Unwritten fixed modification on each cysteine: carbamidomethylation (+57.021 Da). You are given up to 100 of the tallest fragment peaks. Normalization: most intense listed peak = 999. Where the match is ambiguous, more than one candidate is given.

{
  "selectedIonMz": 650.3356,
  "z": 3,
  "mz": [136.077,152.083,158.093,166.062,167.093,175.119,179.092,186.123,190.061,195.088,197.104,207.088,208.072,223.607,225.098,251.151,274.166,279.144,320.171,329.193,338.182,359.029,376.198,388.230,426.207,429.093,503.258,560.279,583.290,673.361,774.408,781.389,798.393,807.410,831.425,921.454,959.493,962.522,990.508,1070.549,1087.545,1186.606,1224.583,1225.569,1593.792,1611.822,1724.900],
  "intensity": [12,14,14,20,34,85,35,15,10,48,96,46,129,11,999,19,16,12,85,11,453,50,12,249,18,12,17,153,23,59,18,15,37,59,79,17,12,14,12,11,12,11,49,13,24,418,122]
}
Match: SHLPGRDVGAQGTLGDAAAR
Estimated confidence: almost certain
Calculated mass: 1947.9875 Da | Precursor mass error: -1.3 ppm | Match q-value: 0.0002 | Measured neutral mass: 1947.985 Da
Matched peaks: 175.119 [y1]; 388.230 [y4]; 503.258 [y5]; 560.279 [y6]; 673.361 [y7]; 774.408 [y8]; 831.425 [y9]; 959.493 [y10]; 1087.545 [y12]; 1186.606 [y13]; 1611.822 [y17]; 1724.900 [y18]; 225.098 [b2]; 338.182 [b3]; 990.508 [b10]; 781.389 [b16²⁺]; 158.093 [y1-NH3]; 1593.792 [y17-H2O]; 207.088 [b2-H2O]; 320.171 [b3-H2O]; 197.104 [a2]; 962.522 [a10]; 251.151 [HL internal]; 426.207 [PGRD internal]

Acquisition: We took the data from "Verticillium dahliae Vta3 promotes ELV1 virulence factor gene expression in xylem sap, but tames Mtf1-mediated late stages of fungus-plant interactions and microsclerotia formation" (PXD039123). Sample from Verticillium dahliae JR2. Recorded for this sample: strain: JR2; material: mycelium; medium: potato dextrose medium; time: 5 days growth; extract: GFP-Trap pull-down eluate. Protein cleavage by trypsin. The spectra were recorded on Q Exactive HF. Fragments with a clear isotope pattern were recalculated as singly charged ions.